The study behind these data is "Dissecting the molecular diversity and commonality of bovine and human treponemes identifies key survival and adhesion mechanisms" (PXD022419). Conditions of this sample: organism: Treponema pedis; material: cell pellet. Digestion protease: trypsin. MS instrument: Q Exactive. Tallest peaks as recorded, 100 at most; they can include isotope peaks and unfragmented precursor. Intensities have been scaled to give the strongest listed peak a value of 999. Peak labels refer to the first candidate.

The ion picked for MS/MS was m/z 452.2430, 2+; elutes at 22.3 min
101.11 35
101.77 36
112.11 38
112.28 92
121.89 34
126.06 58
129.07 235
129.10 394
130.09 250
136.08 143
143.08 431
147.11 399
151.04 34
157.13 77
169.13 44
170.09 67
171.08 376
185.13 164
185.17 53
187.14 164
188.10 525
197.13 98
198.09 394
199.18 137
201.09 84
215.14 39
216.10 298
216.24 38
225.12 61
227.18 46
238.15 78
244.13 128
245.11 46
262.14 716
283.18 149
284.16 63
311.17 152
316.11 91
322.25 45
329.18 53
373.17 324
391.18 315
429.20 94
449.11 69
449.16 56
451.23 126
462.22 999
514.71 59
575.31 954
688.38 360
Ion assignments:
mz,ion
147.11,y1 +K
262.14,y2 +D
391.18,y3 +E
462.22,y4 +A
575.31,y5 +I
688.38,y6 +I
216.10,b2 +NT
329.18,b3 +I
129.10,y1-H2O
130.09,y1-NH3
244.13,y2-H2O
245.11,y2-NH3
373.17,y3-H2O
198.09,b2-H2O
311.17,b3-H2O
188.10,a2
157.13,internal IA-CO
185.13,internal IA
187.14,internal TI-CO
197.13,internal TI-H2O
199.18,internal II-CO
201.09,internal AE
215.14,internal TI
227.18,internal II
316.11,internal AED
429.20,internal IAED
101.11,immonium K
Top candidate: NTIIAEDK, probability 99%
Molecular formula: C38H66N10O15
Intensity explained: 75%
Cleavages seen: 6 of 7
Order not shown by the fragments: N1-T2